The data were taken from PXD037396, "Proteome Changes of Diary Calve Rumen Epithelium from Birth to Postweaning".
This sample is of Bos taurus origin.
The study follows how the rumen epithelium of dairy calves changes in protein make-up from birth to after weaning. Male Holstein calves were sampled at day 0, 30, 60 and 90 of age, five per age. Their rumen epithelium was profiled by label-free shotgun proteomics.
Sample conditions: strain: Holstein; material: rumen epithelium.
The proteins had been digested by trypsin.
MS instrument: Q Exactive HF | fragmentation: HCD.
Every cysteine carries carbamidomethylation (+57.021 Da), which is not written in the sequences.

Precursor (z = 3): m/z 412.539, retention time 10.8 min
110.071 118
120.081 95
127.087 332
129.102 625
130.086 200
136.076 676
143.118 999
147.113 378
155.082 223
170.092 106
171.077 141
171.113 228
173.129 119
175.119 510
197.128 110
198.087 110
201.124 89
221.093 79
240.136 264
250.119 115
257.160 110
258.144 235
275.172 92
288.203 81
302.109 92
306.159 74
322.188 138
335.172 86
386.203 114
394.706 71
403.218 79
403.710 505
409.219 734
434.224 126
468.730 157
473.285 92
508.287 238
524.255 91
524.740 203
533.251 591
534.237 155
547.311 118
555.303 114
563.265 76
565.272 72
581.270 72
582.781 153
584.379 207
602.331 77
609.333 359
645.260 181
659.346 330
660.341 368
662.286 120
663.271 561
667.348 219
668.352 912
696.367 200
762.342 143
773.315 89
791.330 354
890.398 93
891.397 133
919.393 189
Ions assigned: y1 +K at 147.113, y2 +Q at 275.172, y7^2+ at 468.730, y8^2+ +E at 533.251, y9^2+ +V at 582.781, b2 +AV at 171.113, y1-H2O at 129.102, y1-NH3 at 130.086, y2-H2O at 257.160, y2-NH3 at 258.144, y3-NH3 at 386.203, y8-NH3^2+ at 524.740, a2 at 143.118, immonium F at 120.081
Best hit: AVEDRFDQQK 99%
Modifications: none | Intensity explained: 28% | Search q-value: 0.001 | Species: Bos taurus